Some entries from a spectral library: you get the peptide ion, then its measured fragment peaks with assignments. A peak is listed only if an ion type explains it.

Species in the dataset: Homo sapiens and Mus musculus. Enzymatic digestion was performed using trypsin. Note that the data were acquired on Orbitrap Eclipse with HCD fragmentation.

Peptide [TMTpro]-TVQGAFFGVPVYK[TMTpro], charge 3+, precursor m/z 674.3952
[120.081,0.67] immonium F
[136.076,0.03] immonium Y
[169.134,0.38] int VP-CO
[186.087,0.02] int QG
[197.129,0.16] int VP
[205.097,0.04] int FG
[257.125,0.01] int QGA
[267.149,0.09] int FF-CO
[295.144,0.07] int FF
[305.215,0.10] cleaved tag
[352.166,0.05] int FFG
[360.192,0.01] int PVY
[378.268,0.02] a1
[405.756,0.05] y4²⁺
[406.262,0.20] b1
[451.321,0.39] y1
[477.336,0.03] a2
[487.321,0.04] b2-H2O
[505.331,0.25] b2
[605.395,0.02] a3
[614.384,0.74] y2
[633.390,0.18] b3
[662.416,0.01] a4
[690.411,0.49] b4
[713.452,0.16] y3
[733.454,0.17] a5
[744.422,0.02] b5-NH3
[761.448,1.00] b5
[810.505,0.58] y4
[880.522,0.10] a6
[891.492,0.02] b6-NH3
[908.517,0.43] b6
[1027.590,0.03] a7
[1055.585,0.08] b7
[1112.606,0.16] b8
[1183.680,0.02] a9
[1211.674,0.02] b9
ID confidence: 99%

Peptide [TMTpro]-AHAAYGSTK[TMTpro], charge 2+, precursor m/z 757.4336
[136.076,0.07] immonium Y
[209.103,0.19] int HA
[280.140,0.15] int HAA
[305.215,0.38] cleaved tag
[348.257,0.28] a1
[376.252,1.00] b1
[451.320,0.39] y1
[485.316,0.42] a2
[513.311,0.81] b2
[552.368,0.21] y2
[556.353,0.15] a3
[584.348,0.84] b3
[627.389,0.07] a4
[639.400,0.17] y3
[655.385,0.60] b4
[696.421,0.30] y4
[790.452,0.14] a5
[818.448,0.23] b5
[859.484,0.43] y5
[875.470,0.14] b6
[930.521,0.24] y6
[962.496,0.08] b7
[1001.558,0.27] y7
[1045.537,0.07] b8-H2O
[1138.617,0.23] y8
ID confidence: 99%

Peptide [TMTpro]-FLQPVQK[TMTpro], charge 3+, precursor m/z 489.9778
[120.081,0.02] immonium F
[169.134,0.30] int PV-CO
[197.129,0.06] int PV
[226.119,0.01] int QP
[226.164,0.01] y1²⁺
[242.150,0.01] int LQ
[281.680,0.03] y2-NH3²⁺
[305.215,0.21] cleaved tag
[325.187,0.02] int QPV
[424.288,0.22] a1
[451.320,0.32] y1
[452.283,1.00] b1
[537.372,0.08] a2
[561.368,0.07] y2-H2O
[562.352,0.17] y2-NH3
[565.367,0.58] b2
[579.379,0.33] y2
[665.431,0.11] a3
[676.399,0.03] b3-NH3
[678.447,0.06] y3
[693.425,0.45] b3
[775.500,0.05] y4
ID confidence: 99%